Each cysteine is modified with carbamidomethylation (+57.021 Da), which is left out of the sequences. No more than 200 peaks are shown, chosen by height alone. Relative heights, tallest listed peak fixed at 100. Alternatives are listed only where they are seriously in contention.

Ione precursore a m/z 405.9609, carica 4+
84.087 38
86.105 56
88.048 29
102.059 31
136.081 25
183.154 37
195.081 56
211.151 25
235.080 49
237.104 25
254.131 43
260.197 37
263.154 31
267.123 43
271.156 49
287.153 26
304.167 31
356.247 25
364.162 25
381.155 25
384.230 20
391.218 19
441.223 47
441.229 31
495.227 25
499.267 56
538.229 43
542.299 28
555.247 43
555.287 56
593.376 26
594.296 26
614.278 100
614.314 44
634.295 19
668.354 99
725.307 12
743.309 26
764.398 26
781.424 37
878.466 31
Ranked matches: {"NRIDDEPILNHER": "98%"}
Modified residues: none
Molecular formula: C67H109N23O24
Calculated monoisotopic mass: 1619.8016 Da
Mass error: +8.0 ppm
Precursor neutral mass: 1619.814 Da
Peptide ends: one end was not made by the enzyme
Residues the ladder does not order: N1-R2, E6-P7, L9-N10, E12-R13
Ions assigned: 304.17 [y(2) +ER], 441.22 [y(3) +H], 668.35 [y(5) +LN], 781.42 [y(6) +I], 391.22 [y(6)++], 271.16 [b(2) +NR], 136.08 [b(2)++], 384.23 [b(3) +I], 499.27 [b(4) +D], 614.28 [b(5) +D], 538.23 [y(4)-NH3], 764.40 [y(6)-NH3], 254.13 [b(2)-NH3], 725.31 [b(6)-H2O], 356.25 [a(3)], 381.16 [internal-NHE]

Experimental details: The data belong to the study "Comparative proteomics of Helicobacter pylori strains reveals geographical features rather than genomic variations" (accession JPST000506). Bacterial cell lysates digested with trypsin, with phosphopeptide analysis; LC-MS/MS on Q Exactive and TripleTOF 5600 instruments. Sample details: organism: Helicobacter pylori. Enzyme used for proteolysis: trypsin.